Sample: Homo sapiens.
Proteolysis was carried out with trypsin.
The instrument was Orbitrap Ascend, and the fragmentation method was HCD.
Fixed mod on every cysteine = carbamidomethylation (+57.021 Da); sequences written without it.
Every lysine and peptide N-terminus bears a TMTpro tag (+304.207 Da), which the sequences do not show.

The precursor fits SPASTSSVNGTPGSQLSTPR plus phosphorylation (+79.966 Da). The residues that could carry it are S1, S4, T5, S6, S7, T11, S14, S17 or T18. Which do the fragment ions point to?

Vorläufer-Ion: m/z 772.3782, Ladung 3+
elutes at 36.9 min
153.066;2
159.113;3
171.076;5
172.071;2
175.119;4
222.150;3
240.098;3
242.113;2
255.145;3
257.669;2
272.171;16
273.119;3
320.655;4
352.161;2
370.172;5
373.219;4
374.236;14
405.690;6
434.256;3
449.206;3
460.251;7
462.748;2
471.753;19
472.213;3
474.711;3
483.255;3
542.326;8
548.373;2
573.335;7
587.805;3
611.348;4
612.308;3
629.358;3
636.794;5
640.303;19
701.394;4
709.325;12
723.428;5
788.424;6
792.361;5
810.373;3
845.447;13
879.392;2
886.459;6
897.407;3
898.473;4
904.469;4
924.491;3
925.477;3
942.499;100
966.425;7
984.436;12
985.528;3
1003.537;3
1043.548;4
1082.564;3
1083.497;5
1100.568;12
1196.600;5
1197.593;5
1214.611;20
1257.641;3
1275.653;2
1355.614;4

With the modification on S1 there is a fit to b1 at 472.213 and b3 at 640.303; with it on S4 there is not. When tested against b1 at 472.213 and b3 at 640.303, the placement at S1 holds and the placement at T5 does not. Modification at S1 explains b1 at 472.213 and b3 at 640.303; modification at S6 does not. S[Phospho]PASTSSVNGTPGSQLSTPR, modified at S1.

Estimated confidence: 99%
Identified fragments:
  172.071 internal NG
  175.119 y1
  242.113 internal PGS
  255.145 y2-NH3
  272.171 y2
  273.119 internal NGT
  370.172 internal NGTP
  373.219 y3
  460.251 y4
  462.748 y9-H2O²⁺
  471.753 y9²⁺
  472.213 b1
  483.255 internal PGSQL
  542.326 b3-H3PO4
  573.335 y5
  612.308 a3
  629.358 b4-H3PO4
  640.303 b3
  701.394 y6
  709.325 b4-H2O
  788.424 y7
  810.373 b5-H2O
  845.447 y8
  897.407 b6-H2O
  904.469 b7-H3PO4
  924.491 y9-H2O
  925.477 y9-NH3
  942.499 y9
  984.436 b7-H2O
  1003.537 b8-H3PO4
  1043.548 y10
  1082.564 y11-H2O
  1083.497 b8-H2O
  1100.568 y11
  1196.600 y12-H2O
  1197.593 y12-NH3
  1214.611 y12
  1275.653 b11-H3PO4
  1355.614 b11-H2O